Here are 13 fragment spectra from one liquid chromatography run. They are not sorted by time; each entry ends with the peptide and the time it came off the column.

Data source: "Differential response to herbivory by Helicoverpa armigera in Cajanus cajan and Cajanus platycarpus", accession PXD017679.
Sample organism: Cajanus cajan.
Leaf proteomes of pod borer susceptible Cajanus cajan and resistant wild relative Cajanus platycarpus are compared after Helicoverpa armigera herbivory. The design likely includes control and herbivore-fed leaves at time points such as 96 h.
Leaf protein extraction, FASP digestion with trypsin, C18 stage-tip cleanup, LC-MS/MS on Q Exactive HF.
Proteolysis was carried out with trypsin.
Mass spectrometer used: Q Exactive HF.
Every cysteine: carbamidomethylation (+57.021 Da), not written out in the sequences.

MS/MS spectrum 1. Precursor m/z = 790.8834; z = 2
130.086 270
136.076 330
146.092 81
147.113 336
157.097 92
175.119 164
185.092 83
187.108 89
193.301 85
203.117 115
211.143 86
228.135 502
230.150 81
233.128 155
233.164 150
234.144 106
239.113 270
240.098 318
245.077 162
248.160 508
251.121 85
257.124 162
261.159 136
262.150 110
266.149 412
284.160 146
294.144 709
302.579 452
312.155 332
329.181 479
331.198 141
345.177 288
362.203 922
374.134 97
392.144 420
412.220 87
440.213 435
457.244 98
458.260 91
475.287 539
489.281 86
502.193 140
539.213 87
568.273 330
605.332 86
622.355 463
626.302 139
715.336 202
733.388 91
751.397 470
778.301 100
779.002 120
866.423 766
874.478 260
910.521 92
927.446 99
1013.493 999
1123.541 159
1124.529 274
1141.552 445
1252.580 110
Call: [-17.0265]-QTVQQFDEFLNTK
Confidence in the match: near certain, 99%
Fragment matches: 147.113 [y1]; 248.160 [y2]; 362.203 [y3]; 475.287 [y4]; 622.355 [y5]; 751.397 [y6]; 866.423 [y7]; 1013.493 [y8]; 1141.552 [y9]; 312.155 [b3]; 440.213 [b4]; 568.273 [b5]; 715.336 [b6]; 130.086 [y1-NH3]; 230.150 [y2-H2O]; 345.177 [y3-NH3]; 458.260 [y4-NH3]; 605.332 [y5-NH3]; 733.388 [y6-H2O]; 1123.541 [y9-H2O]; 1124.529 [y9-NH3]; 1252.580 [y10-NH3]; 626.302 [y10-H2O²⁺]; 294.144 [b3-H2O]; 185.092 [a2]; 284.160 [a3]; 412.220 [a4]; 228.135 [int VQ]; 233.164 [int FL-CO]; 245.077 [int DE]; 257.124 [int QQ]; 261.159 [int FL]; 329.181 [int TVQ]; 374.134 [int FDE-H2O]; 392.144 [int FDE]; 457.244 [int TVQQ]; 539.213 [int FDEF]
Elution time: 96.7 minutes

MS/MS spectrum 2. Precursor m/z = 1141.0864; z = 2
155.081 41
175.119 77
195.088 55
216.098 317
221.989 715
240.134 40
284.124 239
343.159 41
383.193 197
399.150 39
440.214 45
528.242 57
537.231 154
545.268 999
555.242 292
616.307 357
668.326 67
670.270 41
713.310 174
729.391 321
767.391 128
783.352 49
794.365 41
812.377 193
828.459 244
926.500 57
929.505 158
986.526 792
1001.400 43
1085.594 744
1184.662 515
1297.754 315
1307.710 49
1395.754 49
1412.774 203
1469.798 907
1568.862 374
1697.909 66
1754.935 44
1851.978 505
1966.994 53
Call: TNVDPGEVGDIVVGTVLAPGSER
Confidence in the match: near certain, 99%
Fragment matches: 175.119 [y1]; 545.268 [y5]; 616.307 [y6]; 729.391 [y7]; 828.459 [y8]; 929.505 [y9]; 986.526 [y10]; 1085.594 [y11]; 1184.662 [y12]; 1297.754 [y13]; 1412.774 [y14]; 1469.798 [y15]; 1568.862 [y16]; 1697.909 [y17]; 1754.935 [y18]; 1851.978 [y19]; 926.500 [y19²⁺]; 1966.994 [y20]; 216.098 [b2]; 713.310 [b7]; 812.377 [b8]; 528.242 [y5-NH3]; 1395.754 [y14-NH3]; 794.365 [b8-H2O]; 155.081 [int PG]; 284.124 [int PGE]; 343.159 [int GEVG]; 383.193 [int PGEV]; 399.150 [int DPGE]; 440.214 [int PGEVG]; 555.242 [int PGEVGD]
Elution time: 100.1 minutes

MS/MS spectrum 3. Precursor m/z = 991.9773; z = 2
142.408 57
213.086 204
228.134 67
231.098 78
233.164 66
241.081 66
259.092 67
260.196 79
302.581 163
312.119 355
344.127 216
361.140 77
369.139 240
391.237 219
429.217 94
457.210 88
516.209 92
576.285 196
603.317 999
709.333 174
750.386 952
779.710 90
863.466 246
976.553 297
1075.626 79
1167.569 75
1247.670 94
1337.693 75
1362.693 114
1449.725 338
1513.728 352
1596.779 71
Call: EEAGFSDGDVLIFPDMIK
Confidence in the match: near certain, 99%
Fragment matches: 260.196 [y2]; 391.237 [y3]; 603.317 [y5]; 750.386 [y6]; 863.466 [y7]; 976.553 [y8]; 1075.626 [y9]; 1247.670 [y11]; 1362.693 [y12]; 1449.725 [y13]; 259.092 [b2]; 241.081 [b2-H2O]; 312.119 [b3-H2O]; 369.139 [b4-H2O]; 516.209 [b5-H2O]; 231.098 [a2]; 213.086 [int PD]; 344.127 [int PDM]; 457.210 [int PDMI]
Elution time: 107.9 minutes

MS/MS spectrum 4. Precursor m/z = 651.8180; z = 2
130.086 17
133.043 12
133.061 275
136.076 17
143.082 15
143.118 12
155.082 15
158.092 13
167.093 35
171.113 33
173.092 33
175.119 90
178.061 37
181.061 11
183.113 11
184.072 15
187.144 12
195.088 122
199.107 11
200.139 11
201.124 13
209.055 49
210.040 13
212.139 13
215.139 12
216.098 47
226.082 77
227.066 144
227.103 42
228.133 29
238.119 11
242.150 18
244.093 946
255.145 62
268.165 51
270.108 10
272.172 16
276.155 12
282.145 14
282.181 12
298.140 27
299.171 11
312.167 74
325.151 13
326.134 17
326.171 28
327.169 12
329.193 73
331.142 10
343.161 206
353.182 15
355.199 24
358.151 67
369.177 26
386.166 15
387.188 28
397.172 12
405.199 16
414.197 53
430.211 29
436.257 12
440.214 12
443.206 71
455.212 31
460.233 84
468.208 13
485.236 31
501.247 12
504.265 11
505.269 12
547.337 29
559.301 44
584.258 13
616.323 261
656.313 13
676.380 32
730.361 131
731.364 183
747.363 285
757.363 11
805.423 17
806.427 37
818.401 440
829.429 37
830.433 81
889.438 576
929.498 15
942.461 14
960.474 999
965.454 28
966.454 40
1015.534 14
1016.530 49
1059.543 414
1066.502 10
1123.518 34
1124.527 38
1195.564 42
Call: DQVAAAMGVMGPR
Confidence in the match: near certain, 99%
Fragment matches: 175.119 [y1]; 272.172 [y2]; 329.193 [y3]; 460.233 [y4]; 559.301 [y5]; 616.323 [y6]; 747.363 [y7]; 818.401 [y8]; 889.438 [y9]; 960.474 [y10]; 1059.543 [y11]; 244.093 [b2]; 343.161 [b3]; 414.197 [b4]; 485.236 [b5]; 158.092 [y1-NH3]; 255.145 [y2-NH3]; 312.167 [y3-NH3]; 443.206 [y4-NH3]; 226.082 [b2-H2O]; 227.066 [b2-NH3]; 325.151 [b3-H2O]; 326.134 [b3-NH3]; 397.172 [b4-NH3]; 468.208 [b5-NH3]; 216.098 [a2]; 143.082 [int AA]; 143.118 [int VA-CO]; 155.082 [int GP]; 171.113 [int VA]; 200.139 [int QV-CO]; 228.133 [int QV]; 242.150 [int VAA]; 299.171 [int QVA]; 331.142 [int AAMG]
Looks chimeric with: GHYLNATAGTCEEMIKR (3+, m/z 650.98): 195.088 [b2]; 358.151 [b3]; 547.337 [y4]; 656.313 [b6]; 676.380 [y5]; 757.363 [b7]; 805.423 [y6]; 965.454 [y7]; 1066.502 [y8]; 1123.518 [y9]
Elution time: 63.3 minutes

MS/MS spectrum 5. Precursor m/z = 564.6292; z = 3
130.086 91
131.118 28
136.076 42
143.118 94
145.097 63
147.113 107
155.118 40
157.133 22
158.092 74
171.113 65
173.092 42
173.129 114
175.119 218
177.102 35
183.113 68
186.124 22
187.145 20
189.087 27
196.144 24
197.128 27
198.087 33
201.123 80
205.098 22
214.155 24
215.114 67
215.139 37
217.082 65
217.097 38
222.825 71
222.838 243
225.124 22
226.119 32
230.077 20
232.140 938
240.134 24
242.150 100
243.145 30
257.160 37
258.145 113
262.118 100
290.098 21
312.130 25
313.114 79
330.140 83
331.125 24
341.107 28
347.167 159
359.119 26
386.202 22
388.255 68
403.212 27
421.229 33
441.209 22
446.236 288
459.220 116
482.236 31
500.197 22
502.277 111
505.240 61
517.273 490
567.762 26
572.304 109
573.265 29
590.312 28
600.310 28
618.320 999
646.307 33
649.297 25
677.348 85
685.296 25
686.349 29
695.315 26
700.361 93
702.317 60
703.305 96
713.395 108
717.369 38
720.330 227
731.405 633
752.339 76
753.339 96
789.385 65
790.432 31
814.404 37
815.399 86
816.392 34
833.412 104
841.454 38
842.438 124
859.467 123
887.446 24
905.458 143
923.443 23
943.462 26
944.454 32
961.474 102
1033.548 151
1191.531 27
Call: FNKDGSALQLTAVDGR
Confidence in the match: near certain, 99%
Fragment matches: 175.119 [y1]; 232.140 [y2]; 347.167 [y3]; 446.236 [y4]; 517.273 [y5]; 618.320 [y6]; 731.405 [y7]; 859.467 [y8]; 262.118 [b2]; 505.240 [b4]; 649.297 [b6]; 720.330 [b7]; 833.412 [b8]; 961.474 [b9]; 158.092 [y1-NH3]; 215.114 [y2-NH3]; 330.140 [y3-NH3]; 600.310 [y6-H2O]; 713.395 [y7-H2O]; 841.454 [y8-H2O]; 842.438 [y8-NH3]; 421.229 [y8-H2O²⁺]; 702.317 [b7-H2O]; 703.305 [b7-NH3]; 815.399 [b8-H2O]; 816.392 [b8-NH3]; 943.462 [b9-H2O]; 944.454 [b9-NH3]; 143.118 [int AV-CO]; 145.097 [int TA-CO]; 171.113 [int AV]; 173.092 [int TA]; 187.145 [int LT-CO]; 197.128 [int LT-H2O]; 214.155 [int LQ-CO]; 215.139 [int LT]; 242.150 [int LQ]; 243.145 [int NK]; 331.125 [int DGSA]
Elution time: 57.4 minutes

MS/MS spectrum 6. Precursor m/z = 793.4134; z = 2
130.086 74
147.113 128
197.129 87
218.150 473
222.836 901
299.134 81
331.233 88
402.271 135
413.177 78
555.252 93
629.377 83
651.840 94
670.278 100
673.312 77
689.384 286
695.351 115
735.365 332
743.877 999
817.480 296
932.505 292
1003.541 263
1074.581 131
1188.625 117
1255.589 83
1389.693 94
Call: VPSNNAADKSAEALAK
Confidence in the match: near certain, 99%
Fragment matches: 147.113 [y1]; 218.150 [y2]; 331.233 [y3]; 402.271 [y4]; 689.384 [y7]; 817.480 [y8]; 932.505 [y9]; 1003.541 [y10]; 1074.581 [y11]; 1188.625 [y12]; 651.840 [y13²⁺]; 1389.693 [y14]; 695.351 [y14²⁺]; 743.877 [y15²⁺]; 197.129 [b2]; 1255.589 [b13]; 130.086 [y1-NH3]; 735.365 [y15-NH3²⁺]; 299.134 [int PSN]; 413.177 [int PSNN]; 555.252 [int PSNNAA]
Elution time: 34.7 minutes

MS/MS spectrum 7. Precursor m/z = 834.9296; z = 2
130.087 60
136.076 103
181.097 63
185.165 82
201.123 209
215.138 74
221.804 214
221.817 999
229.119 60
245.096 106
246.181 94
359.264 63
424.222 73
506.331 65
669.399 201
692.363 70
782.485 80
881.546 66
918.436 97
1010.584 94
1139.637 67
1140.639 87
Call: DLGPM[+15.9949]EEVIYFLVK
Confidence in the match: near certain, 99%
Fragment matches: 246.181 [y2]; 359.264 [y3]; 506.331 [y4]; 669.399 [y5]; 782.485 [y6]; 881.546 [y7]; 1010.584 [y8]; 1139.637 [y9]; 692.363 [y11²⁺]; 229.119 [b2]; 130.087 [y1-NH3]; 201.123 [a2]; 245.096 [int PM[+15.9949]]; 424.222 [int IYF]; 136.076 [immonium Y]; 1140.639 [y9 isotope]
Elution time: 112.4 minutes

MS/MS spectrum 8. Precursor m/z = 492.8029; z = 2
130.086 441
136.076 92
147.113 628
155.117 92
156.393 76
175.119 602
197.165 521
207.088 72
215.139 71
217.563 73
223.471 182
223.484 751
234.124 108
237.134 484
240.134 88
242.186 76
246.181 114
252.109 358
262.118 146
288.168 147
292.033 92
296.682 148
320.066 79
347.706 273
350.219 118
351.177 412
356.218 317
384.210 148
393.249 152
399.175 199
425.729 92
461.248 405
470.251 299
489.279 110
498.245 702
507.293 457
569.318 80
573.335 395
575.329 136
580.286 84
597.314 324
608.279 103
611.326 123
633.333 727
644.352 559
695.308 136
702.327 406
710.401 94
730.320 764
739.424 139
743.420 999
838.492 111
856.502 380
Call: KIVHNFVK
Confidence in the match: near certain, 99%
Fragment matches: 147.113 [y1]; 246.181 [y2]; 393.249 [y3]; 507.293 [y4]; 644.352 [y5]; 743.420 [y6]; 856.502 [y7]; 242.186 [b2]; 296.682 [b5²⁺]; 739.424 [b6]; 838.492 [b7]; 130.086 [y1-NH3]; 489.279 [y4-H2O]; 575.329 [b5-NH3]; 288.168 [b5-NH3²⁺]; 350.219 [int IVH]; 351.177 [int VHN]; 399.175 [int HNF]; 498.245 [int VHNF]
Elution time: 24.9 minutes

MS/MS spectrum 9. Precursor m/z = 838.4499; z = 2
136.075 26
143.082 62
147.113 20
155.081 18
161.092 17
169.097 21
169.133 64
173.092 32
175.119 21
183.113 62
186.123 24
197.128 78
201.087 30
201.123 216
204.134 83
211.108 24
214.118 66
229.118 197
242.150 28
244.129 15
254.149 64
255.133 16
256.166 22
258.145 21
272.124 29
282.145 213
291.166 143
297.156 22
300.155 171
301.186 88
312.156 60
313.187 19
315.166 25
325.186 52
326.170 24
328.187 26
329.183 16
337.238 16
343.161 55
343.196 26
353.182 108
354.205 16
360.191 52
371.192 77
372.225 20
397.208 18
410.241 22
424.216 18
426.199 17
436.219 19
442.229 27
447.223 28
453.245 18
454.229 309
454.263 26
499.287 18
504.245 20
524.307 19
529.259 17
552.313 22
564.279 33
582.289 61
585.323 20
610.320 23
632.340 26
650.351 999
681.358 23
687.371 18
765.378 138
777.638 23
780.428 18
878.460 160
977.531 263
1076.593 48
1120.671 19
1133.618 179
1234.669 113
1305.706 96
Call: EVAAATGVVLDPVYSGK
Confidence in the match: near certain, 99%
Fragment matches: 147.113 [y1]; 204.134 [y2]; 291.166 [y3]; 454.229 [y4]; 650.351 [y6]; 765.378 [y7]; 878.460 [y8]; 977.531 [y9]; 1076.593 [y10]; 1133.618 [y11]; 1234.669 [y12]; 1305.706 [y13]; 229.118 [b2]; 300.155 [b3]; 371.192 [b4]; 442.229 [b5]; 186.123 [y2-H2O]; 436.219 [y4-H2O]; 632.340 [y6-H2O]; 211.108 [b2-H2O]; 282.145 [b3-H2O]; 353.182 [b4-H2O]; 424.216 [b5-H2O]; 582.289 [b7-H2O]; 681.358 [b8-H2O]; 780.428 [b9-H2O]; 201.123 [a2]; 343.196 [a4]; 143.082 [int AA]; 155.081 [int AT-H2O]; 169.133 [int PV-CO]; 173.092 [int AT]; 197.128 [int PV]; 214.118 [int AAA]; 242.150 [int VAA]; 244.129 [int AAT]; 256.166 [int GVV]; 258.145 [int TGV]; 312.156 [int DPV]; 313.187 [int VAAA]; 315.166 [int AAAT]; 326.170 [int LDP]; 328.187 [int VLD]; 329.183 [int ATGV]; 360.191 [int PVY]; 447.223 [int PVYS]; 504.245 [int PVYSG]; 136.075 [immonium Y]
Elution time: 72.6 minutes

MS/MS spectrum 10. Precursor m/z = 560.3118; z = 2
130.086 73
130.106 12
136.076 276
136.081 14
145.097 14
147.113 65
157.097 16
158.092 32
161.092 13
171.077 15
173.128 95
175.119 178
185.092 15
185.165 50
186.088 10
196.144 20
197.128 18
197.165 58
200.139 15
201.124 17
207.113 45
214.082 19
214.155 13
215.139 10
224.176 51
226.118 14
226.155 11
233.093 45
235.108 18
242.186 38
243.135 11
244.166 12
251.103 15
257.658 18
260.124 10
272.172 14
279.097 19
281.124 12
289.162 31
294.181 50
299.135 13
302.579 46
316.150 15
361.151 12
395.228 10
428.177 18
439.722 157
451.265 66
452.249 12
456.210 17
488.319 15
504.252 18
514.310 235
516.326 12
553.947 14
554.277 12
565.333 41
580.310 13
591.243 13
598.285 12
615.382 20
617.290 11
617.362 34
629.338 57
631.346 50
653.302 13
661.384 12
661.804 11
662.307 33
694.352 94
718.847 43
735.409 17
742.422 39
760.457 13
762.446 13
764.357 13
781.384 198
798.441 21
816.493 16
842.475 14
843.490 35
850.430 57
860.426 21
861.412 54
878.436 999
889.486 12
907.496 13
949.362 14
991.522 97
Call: KLPSNEYIR
Confidence in the match: near certain, 99%
Fragment matches: 175.119 [y1]; 451.265 [y3]; 580.310 [y4]; 694.352 [y5]; 781.384 [y6]; 878.436 [y7]; 439.722 [y7²⁺]; 991.522 [y8]; 242.186 [b2]; 158.092 [y1-NH3]; 764.357 [y6-NH3]; 860.426 [y7-H2O]; 861.412 [y7-NH3]; 224.176 [b2-H2O]; 157.097 [int PS-CO]; 185.092 [int PS]; 281.124 [int PSN-H2O]; 299.135 [int PSN]; 428.177 [int PSNE]; 591.243 [int PSNEY]; 136.076 [immonium Y]
Elution time: 39.2 minutes

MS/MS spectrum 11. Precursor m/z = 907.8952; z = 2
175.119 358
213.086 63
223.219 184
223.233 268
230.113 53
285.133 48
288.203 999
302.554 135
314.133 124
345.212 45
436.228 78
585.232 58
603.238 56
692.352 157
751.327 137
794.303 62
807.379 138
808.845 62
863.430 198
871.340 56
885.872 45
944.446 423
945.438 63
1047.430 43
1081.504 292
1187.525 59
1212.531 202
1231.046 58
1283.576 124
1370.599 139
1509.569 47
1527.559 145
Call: TPDMSAMHHDTTSDLR
Confidence in the match: near certain, 99%
Fragment matches: 175.119 [y1]; 288.203 [y2]; 692.352 [y6]; 807.379 [y7]; 944.446 [y8]; 1081.504 [y9]; 1212.531 [y10]; 1283.576 [y11]; 1370.599 [y12]; 751.327 [y13²⁺]; 808.845 [y14²⁺]; 314.133 [b3]; 603.238 [b6]; 871.340 [b8]; 1527.559 [b14]; 585.232 [b6-H2O]; 1509.569 [b14-H2O]; 213.086 [int PD]
Elution time: 39.8 minutes

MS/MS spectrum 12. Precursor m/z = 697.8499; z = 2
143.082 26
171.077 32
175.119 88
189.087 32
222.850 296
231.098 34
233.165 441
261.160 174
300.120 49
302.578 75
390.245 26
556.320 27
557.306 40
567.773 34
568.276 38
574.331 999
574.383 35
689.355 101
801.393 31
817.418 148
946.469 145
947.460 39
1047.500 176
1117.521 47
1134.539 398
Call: FLSTEQDPSSKR
Confidence in the match: near certain, 99%
Fragment matches: 175.119 [y1]; 390.245 [y3]; 574.331 [y5]; 689.355 [y6]; 817.418 [y7]; 946.469 [y8]; 1047.500 [y9]; 1134.539 [y10]; 567.773 [y10²⁺]; 261.160 [b2]; 556.320 [y5-H2O]; 557.306 [y5-NH3]; 1117.521 [y10-NH3]; 233.165 [a2]; 171.077 [int ST-H2O]; 189.087 [int ST]; 231.098 [int TE]; 300.120 [int DPS]; 568.276 [y10²⁺ isotope]
Elution time: 30.8 minutes

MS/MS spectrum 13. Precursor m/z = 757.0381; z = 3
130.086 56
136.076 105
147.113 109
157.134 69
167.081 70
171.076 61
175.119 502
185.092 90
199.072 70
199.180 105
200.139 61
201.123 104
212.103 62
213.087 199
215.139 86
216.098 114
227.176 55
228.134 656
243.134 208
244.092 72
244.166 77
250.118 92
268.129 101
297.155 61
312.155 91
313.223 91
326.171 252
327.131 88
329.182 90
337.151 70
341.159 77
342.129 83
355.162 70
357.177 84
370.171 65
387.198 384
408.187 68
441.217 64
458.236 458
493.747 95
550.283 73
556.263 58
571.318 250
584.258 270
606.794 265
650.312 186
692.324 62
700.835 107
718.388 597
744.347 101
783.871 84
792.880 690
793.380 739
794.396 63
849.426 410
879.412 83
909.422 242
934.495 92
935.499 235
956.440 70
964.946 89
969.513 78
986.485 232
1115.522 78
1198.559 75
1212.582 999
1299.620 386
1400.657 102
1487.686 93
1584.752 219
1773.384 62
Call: GGLLETNPSTSPEHMFIAPDR
Confidence in the match: near certain, 99%
Fragment matches: 175.119 [y1]; 387.198 [y3]; 458.236 [y4]; 718.388 [y6]; 849.426 [y7]; 986.485 [y8]; 493.747 [y8²⁺]; 1115.522 [y9]; 1212.582 [y10]; 606.794 [y10²⁺]; 1299.620 [y11]; 650.312 [y11²⁺]; 1400.657 [y12]; 700.835 [y12²⁺]; 1487.686 [y13]; 744.347 [y13²⁺]; 1584.752 [y14]; 792.880 [y14²⁺]; 964.946 [y17²⁺]; 228.134 [b3]; 370.171 [y3-NH3]; 692.324 [y12-NH3²⁺]; 783.871 [y14-H2O²⁺]; 956.440 [y17-NH3²⁺]; 200.139 [a3]; 167.081 [int PS-H2O]; 185.092 [int PS]; 199.180 [int LL-CO]; 212.103 [int NP]; 213.087 [int PD]; 215.139 [int LE-CO]; 216.098 [int TN]; 227.176 [int LL]; 243.134 [int LE]; 793.380 [y14²⁺ isotope]
Elution time: 78.3 minutes